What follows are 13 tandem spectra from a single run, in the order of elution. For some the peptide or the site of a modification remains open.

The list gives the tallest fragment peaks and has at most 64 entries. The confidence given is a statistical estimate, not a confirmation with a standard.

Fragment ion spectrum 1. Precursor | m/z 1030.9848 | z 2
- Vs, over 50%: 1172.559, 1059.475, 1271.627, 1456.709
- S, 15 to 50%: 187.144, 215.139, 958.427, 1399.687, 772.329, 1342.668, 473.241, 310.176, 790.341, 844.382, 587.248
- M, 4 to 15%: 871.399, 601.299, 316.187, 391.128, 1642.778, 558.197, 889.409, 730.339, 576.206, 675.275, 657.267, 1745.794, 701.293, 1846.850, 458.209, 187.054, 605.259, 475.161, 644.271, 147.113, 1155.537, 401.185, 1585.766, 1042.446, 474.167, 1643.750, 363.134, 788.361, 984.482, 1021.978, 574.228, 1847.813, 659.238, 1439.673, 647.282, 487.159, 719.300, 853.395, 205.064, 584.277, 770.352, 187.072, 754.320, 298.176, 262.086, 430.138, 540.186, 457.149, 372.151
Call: TITCGEGGAVITNNEQYYK
Confidence in the match: 90%
Could also be: none found
Measured neutral mass: 2059.955 Da
Peaks accounted for: 147.113 = y1 | 187.054 = internal TC-H2O | 187.072 = internal GE | 187.144 = a2 | 205.064 = internal TC | 215.139 = b2 | 262.086 = internal TCG | 298.176 = b3-H2O | 310.176 = y2 | 316.187 = b3 | 372.151 = internal NEQ | 391.128 = internal TCGE | 401.185 = b4-H2O | 458.209 = b5-H2O | 473.241 = y3 | 584.277 = y4-NH3 | 587.248 = b6-H2O | 601.299 = y4 | 605.259 = b6 | 644.271 = b7-H2O | 701.293 = b8-H2O | 719.300 = b8 | 730.339 = y5 | 772.329 = b9-H2O | 790.341 = b9 | 844.382 = y6 | 871.399 = b10-H2O | 889.409 = b10 | 958.427 = y7 | 984.482 = b11-H2O | 1021.978 = precursor-H2O(2+) | 1042.446 = y8-NH3 | 1059.475 = y8 | 1155.537 = y9-NH3 | 1172.559 = y9 | 1271.627 = y10 | 1342.668 = y11 | 1399.687 = y12 | 1439.673 = y13-NH3 | 1456.709 = y13 | 1642.778 = y15 | 1745.794 = y16

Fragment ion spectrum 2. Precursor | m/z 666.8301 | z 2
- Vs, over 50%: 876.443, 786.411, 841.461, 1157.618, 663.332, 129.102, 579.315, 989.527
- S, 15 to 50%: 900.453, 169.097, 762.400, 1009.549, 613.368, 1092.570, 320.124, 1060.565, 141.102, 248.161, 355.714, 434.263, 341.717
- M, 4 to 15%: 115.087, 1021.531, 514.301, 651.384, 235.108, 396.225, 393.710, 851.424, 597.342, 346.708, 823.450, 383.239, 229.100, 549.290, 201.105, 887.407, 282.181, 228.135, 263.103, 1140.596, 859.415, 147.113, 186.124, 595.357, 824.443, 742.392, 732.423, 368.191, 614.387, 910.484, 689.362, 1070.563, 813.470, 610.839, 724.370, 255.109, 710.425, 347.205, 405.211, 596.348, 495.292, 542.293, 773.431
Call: DFGINPGSEQIR
Confidence in the match: 75%
Could also be: none found
Measured neutral mass: 1331.646 Da
Peaks accounted for: 235.108 = a2 | 263.103 = b2 | 320.124 = b3 | 393.710 = y7(2+) | 689.362 = y6 | 786.411 = y7 | 900.453 = y8 | 1070.563 = y10

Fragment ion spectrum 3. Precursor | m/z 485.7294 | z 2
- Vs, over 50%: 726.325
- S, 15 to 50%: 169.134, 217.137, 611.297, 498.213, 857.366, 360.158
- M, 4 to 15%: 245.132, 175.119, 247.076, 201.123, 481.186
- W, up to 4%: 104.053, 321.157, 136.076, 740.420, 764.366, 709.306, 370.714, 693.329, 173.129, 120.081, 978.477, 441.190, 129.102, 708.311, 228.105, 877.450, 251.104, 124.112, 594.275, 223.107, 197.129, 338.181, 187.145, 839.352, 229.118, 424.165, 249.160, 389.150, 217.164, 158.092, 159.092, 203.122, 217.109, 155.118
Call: LMDIGCYR
Confidence in the match: 80%
Could also be: LMDLGCYR - 5%
Measured neutral mass: 969.444 Da
Peaks accounted for for the leading candidate: 104.053 = immonium M | 136.076 = immonium Y | 158.092 = y1-NH3 | 175.119 = y1 | 201.123 = internal DI-CO | 217.137 = a2 | 229.118 = internal DI | 245.132 = b2 | 247.076 = internal MD | 321.157 = y2-NH3 | 338.181 = y2 | 360.158 = b3 | 389.150 = internal DIGC | 424.165 = y3-NH3 | 441.190 = y3 | 481.186 = y4-NH3 | 498.213 = y4 | 594.275 = y5-NH3 | 611.297 = y5 | 708.311 = y6-H2O | 726.325 = y6 | 839.352 = y7-H2O | 857.366 = y7

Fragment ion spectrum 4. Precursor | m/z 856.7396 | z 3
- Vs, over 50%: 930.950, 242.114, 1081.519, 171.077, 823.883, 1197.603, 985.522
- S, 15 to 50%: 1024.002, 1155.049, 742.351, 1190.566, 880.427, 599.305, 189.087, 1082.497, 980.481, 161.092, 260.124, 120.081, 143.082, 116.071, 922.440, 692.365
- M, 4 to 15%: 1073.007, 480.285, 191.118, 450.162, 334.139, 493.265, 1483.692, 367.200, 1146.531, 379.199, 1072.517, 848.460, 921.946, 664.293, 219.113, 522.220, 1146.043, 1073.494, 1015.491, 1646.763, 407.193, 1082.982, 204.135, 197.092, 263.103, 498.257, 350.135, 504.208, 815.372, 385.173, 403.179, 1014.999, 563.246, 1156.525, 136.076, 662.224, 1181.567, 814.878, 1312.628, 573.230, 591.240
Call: STAFDSVTLYGNDPDHRPDIYGK
Confidence in the match: 99%
Could also be: none found
Calculated monoisotopic mass: 2567.1928 Da
Backbone bonds with an ion: 17 of 22
Measured neutral mass: 2567.197 Da
Peaks accounted for: 120.081 = immonium F | 136.076 = immonium Y | 161.092 = a2 | 171.077 = b2-H2O | 189.087 = b2 | 191.118 = internal AF-CO | 204.135 = y2 | 219.113 = internal AF | 242.114 = b3-H2O | 260.124 = b3 | 263.103 = internal FD | 334.139 = internal AFD | 350.135 = internal FDS | 367.200 = y3 | 379.199 = a4 | 407.193 = b4 | 450.162 = internal YGND | 480.285 = y4 | 493.265 = y8(2+) | 504.208 = b5-H2O | 522.220 = b5 | 591.240 = b6-H2O | 599.305 = y10(2+) | 692.365 = y6 | 742.351 = y13(2+) | 814.878 = y14-H2O(2+) | 815.372 = y14-NH3(2+) | 823.883 = y14(2+) | 848.460 = y7 | 880.427 = y15(2+) | 921.946 = y16-H2O(2+) | 922.440 = y16-H2O(2+) 13C | 930.950 = y16(2+) | 980.481 = y17(2+) | 985.522 = y8 | 1014.999 = y18-H2O(2+) | 1015.491 = y18-NH3(2+) | 1024.002 = y18(2+) | 1072.517 = y19-H2O(2+) | 1073.007 = y19-NH3(2+) | 1081.519 = y19(2+) | 1146.043 = y20-H2O(2+) | 1146.531 = y20-NH3(2+) | 1155.049 = y20(2+) | 1181.567 = y21-H2O(2+) | 1190.566 = y21(2+) | 1197.603 = y10 | 1312.628 = y11 | 1483.692 = y13 | 1646.763 = y14

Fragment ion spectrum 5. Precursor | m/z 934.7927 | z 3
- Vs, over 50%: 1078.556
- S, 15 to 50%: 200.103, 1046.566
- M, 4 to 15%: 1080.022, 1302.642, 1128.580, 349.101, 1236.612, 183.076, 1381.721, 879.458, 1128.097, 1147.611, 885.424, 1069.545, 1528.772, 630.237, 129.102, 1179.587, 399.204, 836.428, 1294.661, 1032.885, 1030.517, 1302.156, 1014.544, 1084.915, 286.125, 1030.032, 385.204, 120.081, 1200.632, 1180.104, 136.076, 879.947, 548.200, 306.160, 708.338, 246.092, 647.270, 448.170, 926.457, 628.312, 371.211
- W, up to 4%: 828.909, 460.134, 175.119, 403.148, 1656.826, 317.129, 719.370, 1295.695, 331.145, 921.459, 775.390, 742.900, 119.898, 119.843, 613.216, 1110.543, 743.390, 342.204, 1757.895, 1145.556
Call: AQMNCVPGMITQFSFTPIKTTAEMR
Confidence in the match: 90%
Could also be: none found
Measured neutral mass: 2801.356 Da
Peaks accounted for: 120.081 = immonium F | 175.119 = y1 | 183.076 = b2-NH3 | 200.103 = b2 | 246.092 = internal MN | 286.125 = internal PGM | 306.160 = y2 | 317.129 = internal NCV | 331.145 = b3 | 349.101 = internal MNC | 399.204 = internal PGMI | 448.170 = internal MNCV | 548.200 = b5 | 628.312 = internal PGMITQ | 630.237 = b6-NH3 | 647.270 = b6 | 708.338 = y6 | 828.909 = y14(2+) | 836.428 = y7 | 879.458 = y15(2+) | 1030.032 = y18(2+) | 1046.566 = y9 | 1069.545 = y19-H2O(2+) | 1078.556 = y19(2+) | 1128.097 = y20(2+) | 1147.611 = y10 | 1179.587 = y21(2+) | 1236.612 = y22(2+) | 1294.661 = y11 | 1381.721 = y12 | 1528.772 = y13 | 1656.826 = y14 | 1757.895 = y15

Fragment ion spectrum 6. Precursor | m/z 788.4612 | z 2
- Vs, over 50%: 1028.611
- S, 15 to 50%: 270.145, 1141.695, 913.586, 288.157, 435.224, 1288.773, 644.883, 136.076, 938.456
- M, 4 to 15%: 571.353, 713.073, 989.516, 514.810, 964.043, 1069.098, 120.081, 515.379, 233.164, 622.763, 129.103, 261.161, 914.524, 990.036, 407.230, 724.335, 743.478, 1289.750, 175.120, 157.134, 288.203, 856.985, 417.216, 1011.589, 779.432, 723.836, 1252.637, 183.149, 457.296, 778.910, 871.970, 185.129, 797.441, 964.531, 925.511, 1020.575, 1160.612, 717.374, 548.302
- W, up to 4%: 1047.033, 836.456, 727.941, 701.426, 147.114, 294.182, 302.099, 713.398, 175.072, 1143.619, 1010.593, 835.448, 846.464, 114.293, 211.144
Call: SSIFIN(deam)GILDKLVR
Confidence in the match: 99%
Could also be: none found
Calculated monoisotopic mass: 1574.9032 Da
Backbone bonds with an ion: 7 of 13
Measured neutral mass: 1574.908 Da
Peaks accounted for: 120.081 = immonium F | 175.072 = b2 | 175.120 = y1 | 233.164 = internal IF-CO | 261.161 = internal IF | 270.145 = b3-H2O | 288.157 = b3 | 407.230 = a4 | 417.216 = b4-H2O | 435.224 = b4 | 457.296 = y8(2+) | 514.810 = y9(2+) | 571.353 = y10(2+) | 644.883 = y11(2+) | 701.426 = y12(2+) | 743.478 = y6 | 913.586 = y8 | 1010.593 = y9-H2O | 1011.589 = y9-NH3 | 1028.611 = y9 | 1141.695 = y10 | 1288.773 = y11

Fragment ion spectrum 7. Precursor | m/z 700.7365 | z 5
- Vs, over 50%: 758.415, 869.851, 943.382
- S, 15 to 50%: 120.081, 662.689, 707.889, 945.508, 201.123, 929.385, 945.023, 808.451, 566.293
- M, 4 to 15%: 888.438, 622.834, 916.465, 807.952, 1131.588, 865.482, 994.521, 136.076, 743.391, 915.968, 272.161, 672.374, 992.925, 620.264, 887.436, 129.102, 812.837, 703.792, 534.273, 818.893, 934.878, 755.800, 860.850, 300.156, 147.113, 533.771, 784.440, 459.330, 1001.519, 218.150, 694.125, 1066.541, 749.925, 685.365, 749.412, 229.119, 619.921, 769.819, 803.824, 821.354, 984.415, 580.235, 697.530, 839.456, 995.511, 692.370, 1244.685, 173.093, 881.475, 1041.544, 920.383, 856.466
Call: DLDSINKPGSPEDMSNFVTAVIHEGSFDKLAK with a potassium ion in place of a proton (+37.956 Da); the site is not settled
Confidence in the match: 90%
Could also be: none found
Measured neutral mass: 3498.646 Da
Peaks accounted for: 120.081 = immonium F | 129.102 = y1-H2O | 147.113 = y1 | 173.093 = internal TA | 201.123 = a2 | 218.150 = y2 | 229.119 = b2 | 272.161 = internal VTA | 459.330 = y4 | 566.293 = y10(2+) | 622.834 = y11(2+) | 672.374 = y12(2+) | 703.792 = b13(2+) | 707.889 = y13(2+) | 749.412 = y14-H2O(2+) | 758.415 = y14(2+) | 803.824 = b15-H2O(2+) | 807.952 = y15(2+) | 808.451 = y7 | 812.837 = b15(2+) | 860.850 = b16-H2O(2+) | 865.482 = y8 | 869.851 = b16(2+) | 881.475 = y16(2+) | 934.878 = b17-NH3(2+) | 943.382 = b17(2+) | 984.415 = b18-NH3(2+) | 992.925 = b18(2+) | 994.521 = y9 | 1131.588 = y10 | 1244.685 = y11

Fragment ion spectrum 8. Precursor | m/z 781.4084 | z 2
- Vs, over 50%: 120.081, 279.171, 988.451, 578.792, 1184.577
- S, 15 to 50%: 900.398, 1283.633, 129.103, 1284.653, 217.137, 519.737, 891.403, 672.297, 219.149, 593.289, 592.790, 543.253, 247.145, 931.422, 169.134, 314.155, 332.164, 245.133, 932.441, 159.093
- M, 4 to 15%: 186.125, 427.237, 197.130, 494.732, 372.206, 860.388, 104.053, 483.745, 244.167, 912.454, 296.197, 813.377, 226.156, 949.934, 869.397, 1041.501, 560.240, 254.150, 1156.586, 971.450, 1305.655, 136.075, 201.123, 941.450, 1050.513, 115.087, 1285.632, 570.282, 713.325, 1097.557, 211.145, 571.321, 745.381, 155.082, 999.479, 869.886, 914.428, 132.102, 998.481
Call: WGKPEDFAGPVVFL
Confidence in the match: 99%
Could also be: none found
Calculated monoisotopic mass: 1560.7977 Da
Backbone bonds with an ion: 9 of 13
Measured neutral mass: 1560.802 Da
Peaks accounted for: 120.081 = immonium F | 132.102 = y1 | 159.093 = immonium W | 254.150 = internal GPV | 279.171 = y2 | 296.197 = internal PVV | 372.206 = b3 | 494.732 = b9(2+) | 543.253 = b10(2+) | 592.790 = b11(2+) | 593.289 = b11(2+) 13C | 713.325 = b6 | 860.388 = b7 | 931.422 = b8 | 988.451 = b9 | 1184.577 = b11 | 1283.633 = b12

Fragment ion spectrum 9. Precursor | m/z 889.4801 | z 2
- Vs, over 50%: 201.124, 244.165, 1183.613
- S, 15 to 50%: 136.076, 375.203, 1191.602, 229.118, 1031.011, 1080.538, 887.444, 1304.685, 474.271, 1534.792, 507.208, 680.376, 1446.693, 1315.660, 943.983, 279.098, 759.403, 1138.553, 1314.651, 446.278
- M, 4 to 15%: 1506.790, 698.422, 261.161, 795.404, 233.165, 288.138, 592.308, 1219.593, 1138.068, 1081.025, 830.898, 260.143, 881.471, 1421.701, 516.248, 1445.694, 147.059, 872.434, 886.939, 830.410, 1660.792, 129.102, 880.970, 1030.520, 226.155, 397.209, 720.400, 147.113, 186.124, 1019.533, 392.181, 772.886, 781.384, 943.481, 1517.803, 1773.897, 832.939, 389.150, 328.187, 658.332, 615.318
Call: LFNVIGDAIDGLGNLPK with a sodium ion in place of a proton (+21.982 Da) (unlocalised)
Confidence in the match: 90%
Could also be: none found
Measured neutral mass: 1776.946 Da
Peaks accounted for: 129.102 = y1-H2O | 147.113 = y1 | 226.155 = y2-H2O | 233.165 = a2 | 244.165 = y2 | 261.161 = b2 | 375.203 = b3 | 446.278 = a4 | 474.271 = b4 | 698.422 = y7 | 759.403 = y15(2+) | 781.384 = b7 | 832.939 = y16(2+) | 880.970 = precursor-NH3(2+) | 881.471 = precursor-NH3(2+) 13C | 1080.538 = b10 | 1191.602 = y12 | 1304.685 = y13 | 1421.701 = b14 | 1506.790 = a15 | 1517.803 = y15 | 1534.792 = b15

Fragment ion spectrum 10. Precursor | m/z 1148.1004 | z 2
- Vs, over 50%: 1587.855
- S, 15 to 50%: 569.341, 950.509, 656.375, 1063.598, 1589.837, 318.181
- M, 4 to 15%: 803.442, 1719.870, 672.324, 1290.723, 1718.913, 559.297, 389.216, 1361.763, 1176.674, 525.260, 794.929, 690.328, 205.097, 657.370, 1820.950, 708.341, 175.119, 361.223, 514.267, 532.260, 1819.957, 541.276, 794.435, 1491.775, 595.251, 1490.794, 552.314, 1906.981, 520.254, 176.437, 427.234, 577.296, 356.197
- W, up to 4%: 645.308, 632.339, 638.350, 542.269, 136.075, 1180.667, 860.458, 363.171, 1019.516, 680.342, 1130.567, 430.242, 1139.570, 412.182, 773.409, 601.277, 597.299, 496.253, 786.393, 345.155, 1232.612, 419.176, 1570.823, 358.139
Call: FGIASTMPEANIIFFSPPSIR
Confidence in the match: 99%
Could also be: none found
Calculated monoisotopic mass: 2294.1769 Da
Backbone bonds with an ion: 16 of 20
Measured neutral mass: 2294.186 Da
Peaks accounted for: 175.119 = y1 | 205.097 = b2 | 318.181 = b3 | 361.223 = a4 | 389.216 = b4 | 412.182 = internal PEAN | 552.314 = y5-NH3 | 559.297 = b6-H2O | 569.341 = y5 | 577.296 = b6 | 638.350 = internal PEANII | 656.375 = y6 | 680.342 = a7 | 690.328 = b7-H2O | 708.341 = b7 | 794.435 = y14(2+) | 803.442 = y7 | 950.509 = y8 | 1063.598 = y9 | 1139.570 = precursor-NH3(2+) | 1176.674 = y10 | 1232.612 = b12 | 1290.723 = y11 | 1361.763 = y12 | 1490.794 = y13 | 1570.823 = y14-NH3 | 1587.855 = y14 | 1718.913 = y15 | 1819.957 = y16 | 1820.950 = y16 13C | 1906.981 = y17

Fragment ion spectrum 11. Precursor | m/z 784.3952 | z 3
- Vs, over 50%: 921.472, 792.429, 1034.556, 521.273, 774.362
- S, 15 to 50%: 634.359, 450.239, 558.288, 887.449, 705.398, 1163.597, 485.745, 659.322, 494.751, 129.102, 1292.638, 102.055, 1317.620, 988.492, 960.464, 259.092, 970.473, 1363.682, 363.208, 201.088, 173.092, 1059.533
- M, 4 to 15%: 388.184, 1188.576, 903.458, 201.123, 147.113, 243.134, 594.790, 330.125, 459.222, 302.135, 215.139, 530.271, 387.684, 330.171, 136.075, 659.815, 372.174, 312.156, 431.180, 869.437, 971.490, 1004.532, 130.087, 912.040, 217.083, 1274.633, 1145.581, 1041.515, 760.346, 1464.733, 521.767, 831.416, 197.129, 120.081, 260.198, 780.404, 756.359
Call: SGKDAVTDITAEELESALASCLK
Confidence in the match: 90%
Could also be: none found
Measured neutral mass: 2350.164 Da
Peaks accounted for: 102.055 = immonium E | 129.102 = y1-H2O | 130.087 = y1-NH3 | 147.113 = y1 | 173.092 = internal TA | 197.129 = internal IT-H2O | 201.088 = internal AE | 201.123 = internal VT | 215.139 = internal IT | 217.083 = internal TD | 243.134 = internal EL | 259.092 = internal EE | 260.198 = y2 | 302.135 = internal TAE | 330.171 = b7(2+) | 363.208 = y3 | 372.174 = internal EEL | 387.684 = b8(2+) | 388.184 = b4 | 431.180 = internal TAEE | 450.239 = y4 | 459.222 = b5 | 485.745 = b10-H2O(2+) | 494.751 = b10(2+) | 521.273 = y5 | 530.271 = b11(2+) | 558.288 = b6 | 594.790 = b12(2+) | 634.359 = y6 | 705.398 = y7 | 756.359 = b8-H2O | 774.362 = b8 | 780.404 = y15-H2O(2+) | 792.429 = y8 | 869.437 = b9-H2O | 887.449 = b9 | 903.458 = y9-H2O | 921.472 = y9 | 970.473 = b10-H2O | 988.492 = b10 | 1034.556 = y10 | 1041.515 = b11-H2O | 1059.533 = b11 | 1145.581 = y11-H2O | 1163.597 = y11 | 1188.576 = b12 | 1274.633 = y12-H2O | 1292.638 = y12 | 1317.620 = b13 | 1363.682 = y13 | 1464.733 = y14

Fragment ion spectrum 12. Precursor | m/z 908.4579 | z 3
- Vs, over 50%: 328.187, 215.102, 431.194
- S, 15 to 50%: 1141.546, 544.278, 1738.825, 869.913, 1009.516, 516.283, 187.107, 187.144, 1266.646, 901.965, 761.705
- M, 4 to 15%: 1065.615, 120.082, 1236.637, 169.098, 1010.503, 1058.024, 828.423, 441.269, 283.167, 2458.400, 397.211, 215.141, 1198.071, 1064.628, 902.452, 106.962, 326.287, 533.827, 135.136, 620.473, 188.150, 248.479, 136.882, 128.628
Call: DVLLPAFDIPEEFVFEEDKIDGGK isolated at M+1
Confidence in the match: 60%
Could also be: none found
Measured neutral mass: 2722.352 Da (M+1 peak)
Peaks accounted for: 120.082 = immonium F | 169.098 = internal PA | 187.107 = a2 | 215.102 = b2 | 328.187 = b3 | 431.194 = internal PAFD | 441.269 = b4 | 544.278 = internal PAFDI | 869.913 = y15(2+) | 902.452 = precursor-NH3(3+) | 1141.546 = y20(2+) | 1738.825 = y15

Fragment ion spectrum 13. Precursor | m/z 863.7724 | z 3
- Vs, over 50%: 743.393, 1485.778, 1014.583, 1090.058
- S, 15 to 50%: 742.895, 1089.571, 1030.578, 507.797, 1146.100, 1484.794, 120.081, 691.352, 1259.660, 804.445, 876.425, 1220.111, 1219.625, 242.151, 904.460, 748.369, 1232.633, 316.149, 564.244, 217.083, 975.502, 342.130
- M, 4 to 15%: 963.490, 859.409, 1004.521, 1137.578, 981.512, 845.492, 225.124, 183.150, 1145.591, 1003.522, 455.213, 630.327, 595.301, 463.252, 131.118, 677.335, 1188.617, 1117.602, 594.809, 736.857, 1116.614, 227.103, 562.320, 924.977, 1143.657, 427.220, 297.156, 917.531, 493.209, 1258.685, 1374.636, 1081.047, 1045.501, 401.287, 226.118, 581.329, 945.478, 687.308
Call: TDVLANEMHFTNVLVNVMDNAIK isolated at M+1
Confidence in the match: 70%
Could also be: TDVLANEMHFTN(deam)VLVNVMDNAIK - 5%
Measured neutral mass: 2588.295 Da (M+1 peak)
Peaks accounted for for the leading candidate: 120.081 = immonium F | 217.083 = b2 | 316.149 = b3 | 687.308 = b12(2+) | 691.352 = y6 | 736.857 = b13(2+) | 904.460 = y8 | 1003.522 = y9 | 1004.521 = y9 13C | 1116.614 = y10

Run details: The study's record names Cellulophaga lytica and Pseudosulfitobacter pseudonitzschiae. Sample conditions: material: cells from agar colonies; medium: RMAR agar (1.2% agar). Digested with trypsin. How were the spectra acquired? On Orbitrap Exploris 480, using HCD.